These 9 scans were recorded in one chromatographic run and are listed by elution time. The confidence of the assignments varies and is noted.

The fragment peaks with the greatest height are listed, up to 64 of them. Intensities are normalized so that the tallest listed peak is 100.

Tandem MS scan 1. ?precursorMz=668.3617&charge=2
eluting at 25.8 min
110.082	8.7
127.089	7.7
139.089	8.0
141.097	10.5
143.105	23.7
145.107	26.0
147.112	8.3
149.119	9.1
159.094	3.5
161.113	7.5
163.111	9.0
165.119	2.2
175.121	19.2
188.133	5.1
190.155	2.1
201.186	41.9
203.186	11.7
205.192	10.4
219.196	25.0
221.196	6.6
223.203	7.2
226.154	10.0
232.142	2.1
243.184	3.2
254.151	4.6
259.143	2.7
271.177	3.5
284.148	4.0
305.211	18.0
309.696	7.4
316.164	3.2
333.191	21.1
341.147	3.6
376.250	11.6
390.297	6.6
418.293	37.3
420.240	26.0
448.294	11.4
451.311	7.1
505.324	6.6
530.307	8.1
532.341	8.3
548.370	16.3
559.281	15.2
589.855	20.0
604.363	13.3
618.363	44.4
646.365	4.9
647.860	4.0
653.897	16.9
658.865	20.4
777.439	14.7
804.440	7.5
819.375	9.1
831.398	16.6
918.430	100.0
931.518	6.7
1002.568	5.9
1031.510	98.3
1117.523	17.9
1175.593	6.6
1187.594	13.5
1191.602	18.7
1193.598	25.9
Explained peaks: 175.12 y1, 259.14 y2-NH3, 305.21 cleaved tag, 316.16 y3-NH3, 333.19 y3, 341.15 int NPE, 390.30 a1, 418.29 b1, 505.32 b2, 548.37 a3, 559.28 y5, 777.44 b5, 831.40 y8, 918.43 y9
Match: [iTRAQ8plex]-ISASNPEGTR (toss-up)

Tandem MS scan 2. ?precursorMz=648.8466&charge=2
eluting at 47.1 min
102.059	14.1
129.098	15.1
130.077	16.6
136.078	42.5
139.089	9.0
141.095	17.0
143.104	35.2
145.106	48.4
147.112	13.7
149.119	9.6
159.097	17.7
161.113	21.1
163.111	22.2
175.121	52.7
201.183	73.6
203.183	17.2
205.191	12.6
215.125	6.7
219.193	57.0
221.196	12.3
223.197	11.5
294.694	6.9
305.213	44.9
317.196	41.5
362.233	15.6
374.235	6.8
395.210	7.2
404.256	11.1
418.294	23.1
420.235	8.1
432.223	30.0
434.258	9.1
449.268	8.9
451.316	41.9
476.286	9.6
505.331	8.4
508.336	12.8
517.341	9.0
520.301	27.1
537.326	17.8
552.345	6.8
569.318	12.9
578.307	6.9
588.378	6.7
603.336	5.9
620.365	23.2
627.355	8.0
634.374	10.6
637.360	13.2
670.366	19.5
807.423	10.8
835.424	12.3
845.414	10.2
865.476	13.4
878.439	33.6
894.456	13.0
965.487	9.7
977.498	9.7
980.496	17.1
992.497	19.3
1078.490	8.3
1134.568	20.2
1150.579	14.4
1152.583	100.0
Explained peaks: 175.12 y1, 305.21 cleaved tag, 317.20 y3, 432.22 y4, 637.36 b4, 845.41 y9, 865.48 b6, 980.50 b7
Match: [iTRAQ8plex]-FGGAIDDAAR (likely)

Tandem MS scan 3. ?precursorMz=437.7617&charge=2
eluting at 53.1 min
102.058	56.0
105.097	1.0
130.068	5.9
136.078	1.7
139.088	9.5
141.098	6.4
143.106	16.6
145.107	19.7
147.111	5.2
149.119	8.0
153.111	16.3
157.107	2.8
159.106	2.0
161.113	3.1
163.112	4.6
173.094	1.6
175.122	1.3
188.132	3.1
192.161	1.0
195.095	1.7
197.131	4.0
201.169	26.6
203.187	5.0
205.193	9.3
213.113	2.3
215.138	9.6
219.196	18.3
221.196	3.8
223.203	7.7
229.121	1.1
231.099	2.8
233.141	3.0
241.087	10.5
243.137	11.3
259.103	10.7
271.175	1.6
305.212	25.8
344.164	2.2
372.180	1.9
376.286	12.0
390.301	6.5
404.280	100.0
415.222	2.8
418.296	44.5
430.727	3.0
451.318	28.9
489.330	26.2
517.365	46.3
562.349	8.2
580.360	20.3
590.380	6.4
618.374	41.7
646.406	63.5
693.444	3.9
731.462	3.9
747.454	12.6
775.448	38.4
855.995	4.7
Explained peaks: none made
Match: unidentified

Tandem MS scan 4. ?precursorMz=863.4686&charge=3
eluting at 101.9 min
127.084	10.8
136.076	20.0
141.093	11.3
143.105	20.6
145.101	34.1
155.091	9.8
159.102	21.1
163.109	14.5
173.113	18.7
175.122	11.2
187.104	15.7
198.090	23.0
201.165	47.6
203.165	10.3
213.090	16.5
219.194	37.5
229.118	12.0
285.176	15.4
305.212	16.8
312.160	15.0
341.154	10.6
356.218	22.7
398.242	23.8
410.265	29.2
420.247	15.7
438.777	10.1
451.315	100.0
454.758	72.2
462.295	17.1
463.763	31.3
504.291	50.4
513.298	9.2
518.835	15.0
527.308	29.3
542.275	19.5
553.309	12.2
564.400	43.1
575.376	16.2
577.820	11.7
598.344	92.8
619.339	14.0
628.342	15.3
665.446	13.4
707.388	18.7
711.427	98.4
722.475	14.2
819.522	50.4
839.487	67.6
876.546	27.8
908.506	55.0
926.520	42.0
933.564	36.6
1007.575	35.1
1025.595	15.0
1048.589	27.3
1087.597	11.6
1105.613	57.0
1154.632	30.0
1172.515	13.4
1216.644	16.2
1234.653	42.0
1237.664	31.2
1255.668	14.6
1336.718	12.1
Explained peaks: none made
Match: unidentified

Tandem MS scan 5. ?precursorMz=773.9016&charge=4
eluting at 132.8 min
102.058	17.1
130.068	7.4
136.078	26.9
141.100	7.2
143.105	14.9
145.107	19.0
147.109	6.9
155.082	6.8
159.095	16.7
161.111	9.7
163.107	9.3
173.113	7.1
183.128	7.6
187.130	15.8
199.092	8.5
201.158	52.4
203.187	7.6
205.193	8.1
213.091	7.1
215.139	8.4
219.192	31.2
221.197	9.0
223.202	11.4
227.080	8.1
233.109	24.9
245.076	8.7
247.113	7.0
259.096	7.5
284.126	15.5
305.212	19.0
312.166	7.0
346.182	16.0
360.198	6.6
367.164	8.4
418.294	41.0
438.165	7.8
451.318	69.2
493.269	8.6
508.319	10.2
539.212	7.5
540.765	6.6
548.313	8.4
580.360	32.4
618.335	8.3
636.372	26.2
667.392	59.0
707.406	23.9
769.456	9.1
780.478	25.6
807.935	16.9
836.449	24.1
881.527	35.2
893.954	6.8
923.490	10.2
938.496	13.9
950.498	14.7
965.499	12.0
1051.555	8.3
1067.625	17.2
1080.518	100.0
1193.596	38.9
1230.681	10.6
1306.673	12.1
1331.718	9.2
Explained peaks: 136.08 immonium Y, 305.21 cleaved tag, 418.29 b1, 451.32 y1, 580.36 y2, 707.41 b4, 893.95 y13^2+, 950.50 y14^2+, 1193.60 b9, 1306.67 b10
Match: [iTRAQ8plex]-IMGTTGDVNLYAQMIDDAEGLEK[iTRAQ8plex] (toss-up)

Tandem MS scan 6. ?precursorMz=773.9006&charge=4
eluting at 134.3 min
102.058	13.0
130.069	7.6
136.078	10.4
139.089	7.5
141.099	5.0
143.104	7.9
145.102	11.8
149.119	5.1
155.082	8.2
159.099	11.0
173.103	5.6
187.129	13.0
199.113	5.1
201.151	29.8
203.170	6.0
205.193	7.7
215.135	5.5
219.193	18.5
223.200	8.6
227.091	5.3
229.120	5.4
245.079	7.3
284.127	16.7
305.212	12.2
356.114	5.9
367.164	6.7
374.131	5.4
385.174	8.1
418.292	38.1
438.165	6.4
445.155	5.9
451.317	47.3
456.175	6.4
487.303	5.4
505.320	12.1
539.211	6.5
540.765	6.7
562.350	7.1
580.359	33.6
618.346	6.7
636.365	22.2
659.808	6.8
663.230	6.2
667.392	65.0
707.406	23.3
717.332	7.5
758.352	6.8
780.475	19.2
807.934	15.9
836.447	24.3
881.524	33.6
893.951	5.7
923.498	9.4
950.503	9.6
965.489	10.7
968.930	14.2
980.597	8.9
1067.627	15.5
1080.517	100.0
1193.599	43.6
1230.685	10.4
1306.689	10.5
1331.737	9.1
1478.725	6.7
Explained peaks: 136.08 immonium Y, 305.21 cleaved tag, 418.29 b1, 451.32 y1, 562.35 y2-H2O, 580.36 y2, 707.41 b4, 893.95 y13^2+, 950.50 y14^2+, 1193.60 b9, 1306.69 b10
Match: [iTRAQ8plex]-IMGTTGDVNLYAQMIDDAEGLEK[iTRAQ8plex] (very likely)
Explained intensity: 26%

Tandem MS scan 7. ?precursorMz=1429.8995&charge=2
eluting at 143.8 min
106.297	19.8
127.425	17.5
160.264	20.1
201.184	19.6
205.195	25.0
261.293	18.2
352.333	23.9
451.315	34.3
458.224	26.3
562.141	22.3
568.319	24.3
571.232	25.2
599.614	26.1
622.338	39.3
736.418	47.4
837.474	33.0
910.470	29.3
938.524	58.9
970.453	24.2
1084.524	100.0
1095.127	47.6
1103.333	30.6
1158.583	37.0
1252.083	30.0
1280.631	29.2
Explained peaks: none made
Match: unassigned

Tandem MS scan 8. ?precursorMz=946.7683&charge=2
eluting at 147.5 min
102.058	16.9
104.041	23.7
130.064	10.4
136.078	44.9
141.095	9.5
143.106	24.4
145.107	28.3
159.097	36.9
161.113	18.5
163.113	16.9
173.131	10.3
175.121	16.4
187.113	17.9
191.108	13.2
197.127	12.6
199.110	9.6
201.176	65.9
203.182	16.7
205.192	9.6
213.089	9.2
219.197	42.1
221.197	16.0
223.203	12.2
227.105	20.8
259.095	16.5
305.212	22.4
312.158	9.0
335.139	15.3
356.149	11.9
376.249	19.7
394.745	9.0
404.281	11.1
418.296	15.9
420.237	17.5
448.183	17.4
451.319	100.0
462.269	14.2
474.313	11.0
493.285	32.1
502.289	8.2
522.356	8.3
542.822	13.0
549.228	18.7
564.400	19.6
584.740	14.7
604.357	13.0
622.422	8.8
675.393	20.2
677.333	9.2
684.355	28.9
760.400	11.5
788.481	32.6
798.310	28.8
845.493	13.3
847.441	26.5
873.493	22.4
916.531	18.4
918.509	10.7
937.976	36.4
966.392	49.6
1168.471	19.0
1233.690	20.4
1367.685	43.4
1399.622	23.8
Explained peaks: none made
Match: unidentified

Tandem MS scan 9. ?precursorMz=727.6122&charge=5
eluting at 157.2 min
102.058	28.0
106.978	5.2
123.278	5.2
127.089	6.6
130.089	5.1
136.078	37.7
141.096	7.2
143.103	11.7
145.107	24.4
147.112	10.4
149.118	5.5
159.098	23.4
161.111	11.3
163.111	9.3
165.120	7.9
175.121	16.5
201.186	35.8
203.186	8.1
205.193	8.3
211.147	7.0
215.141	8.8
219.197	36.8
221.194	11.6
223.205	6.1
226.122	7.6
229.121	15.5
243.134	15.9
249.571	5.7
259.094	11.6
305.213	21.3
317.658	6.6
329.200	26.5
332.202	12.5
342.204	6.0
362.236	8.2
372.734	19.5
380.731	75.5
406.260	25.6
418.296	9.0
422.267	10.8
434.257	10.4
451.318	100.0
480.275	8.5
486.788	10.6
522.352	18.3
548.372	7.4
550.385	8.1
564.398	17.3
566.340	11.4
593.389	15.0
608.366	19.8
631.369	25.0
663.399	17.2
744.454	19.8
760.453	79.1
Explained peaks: 305.21 cleaved tag, 332.20 y3^2+, 342.20 int LVE, 380.73 y4^2+, 406.26 b1, 451.32 y1, 566.34 y2, 631.37 b3, 663.40 y3, 744.45 b4, 760.45 y4
Match: [iTRAQ8plex]-TPQLVELVEDDK[iTRAQ8plex]DVEELISLPPDK[iTRAQ8plex] (very likely)
Explained intensity: 40%

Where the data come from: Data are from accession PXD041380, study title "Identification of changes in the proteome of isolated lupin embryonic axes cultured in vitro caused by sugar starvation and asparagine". The study's record names Lupinus albus and Lupinus mutabilis. Axes ground in liquid nitrogen, Tris buffer extraction, TCA/acetone precipitation, FASP digestion, iTRAQ 8plex labelling, pooled, high-pH reversed-phase fractionation (25 fractions), LC-MS/MS on Q Exactive. Recorded for this sample: material: embryonic axes; time: 96 h in vitro culture; medium: Heller medium. Digestion protease: trypsin. Acquired on Q Exactive.